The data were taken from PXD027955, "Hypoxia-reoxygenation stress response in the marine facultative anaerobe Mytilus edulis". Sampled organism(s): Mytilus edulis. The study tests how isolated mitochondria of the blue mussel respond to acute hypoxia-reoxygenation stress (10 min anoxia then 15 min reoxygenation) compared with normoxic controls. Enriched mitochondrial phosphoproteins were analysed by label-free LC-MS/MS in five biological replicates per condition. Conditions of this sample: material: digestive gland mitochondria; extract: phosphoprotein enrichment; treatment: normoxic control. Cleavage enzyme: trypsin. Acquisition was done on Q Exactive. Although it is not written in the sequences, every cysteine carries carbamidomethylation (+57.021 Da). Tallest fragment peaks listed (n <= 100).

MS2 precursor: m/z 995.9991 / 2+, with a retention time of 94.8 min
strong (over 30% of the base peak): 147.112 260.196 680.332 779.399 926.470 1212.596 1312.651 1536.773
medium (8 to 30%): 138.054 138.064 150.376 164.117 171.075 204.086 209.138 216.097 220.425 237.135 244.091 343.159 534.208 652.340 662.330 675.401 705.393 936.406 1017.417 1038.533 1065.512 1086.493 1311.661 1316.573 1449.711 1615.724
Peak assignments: 147.11 (y1 +K); 260.20 (y2 +I); 675.40 (y7); 1065.51 (y10 +CTE); 1212.60 (y11 +F); 1311.66 (y12 +V); 343.16 (b4); 680.33 (b7 +LSH); 779.40 (b8 +V); 926.47 (b9 +F); 1086.49 (b10 +C); 1316.57 (b12 +TE); 662.33 (b7-H2O); 652.34 (a7); 209.14 (internal HV-CO); 216.10 (internal GAS); 237.14 (internal HV); 244.09 (internal GAD)
Candidate peptides: {"VGADLSHVFCTEGASTVIK": "strong"}
Monoisotopic mass: 1989.9830 Da | Error: +0.3 ppm | Cleavages seen: 8 of 18 | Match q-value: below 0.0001 | Precursor neutral mass: 1989.984 Da | Order not shown by the fragments: V1-D4, L5-H7, T11-E12, G13-V17